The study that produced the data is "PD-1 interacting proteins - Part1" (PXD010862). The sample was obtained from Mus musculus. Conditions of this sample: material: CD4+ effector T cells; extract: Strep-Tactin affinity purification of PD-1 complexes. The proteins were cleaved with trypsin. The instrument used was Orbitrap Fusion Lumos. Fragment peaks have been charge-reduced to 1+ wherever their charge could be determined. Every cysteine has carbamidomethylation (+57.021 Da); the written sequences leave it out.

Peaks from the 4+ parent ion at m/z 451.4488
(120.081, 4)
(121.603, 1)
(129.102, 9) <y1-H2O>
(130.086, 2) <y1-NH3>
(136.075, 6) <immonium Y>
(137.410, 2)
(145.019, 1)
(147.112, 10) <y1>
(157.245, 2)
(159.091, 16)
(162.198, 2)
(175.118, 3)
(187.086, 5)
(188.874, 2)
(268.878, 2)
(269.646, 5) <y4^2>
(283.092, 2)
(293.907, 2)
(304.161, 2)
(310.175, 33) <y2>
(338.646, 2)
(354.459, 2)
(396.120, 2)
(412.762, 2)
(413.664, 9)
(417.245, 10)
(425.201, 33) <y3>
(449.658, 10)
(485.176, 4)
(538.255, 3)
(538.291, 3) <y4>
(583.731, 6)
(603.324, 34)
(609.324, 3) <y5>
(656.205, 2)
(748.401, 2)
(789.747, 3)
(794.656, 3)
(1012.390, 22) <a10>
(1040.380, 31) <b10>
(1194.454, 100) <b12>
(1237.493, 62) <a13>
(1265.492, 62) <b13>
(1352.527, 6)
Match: MAPYQGPDAAPGALDYK with a calcium ion in place of two protons (+37.947 Da) (unlocalised) [low, 40%]
Observed mass: 1801.766 Da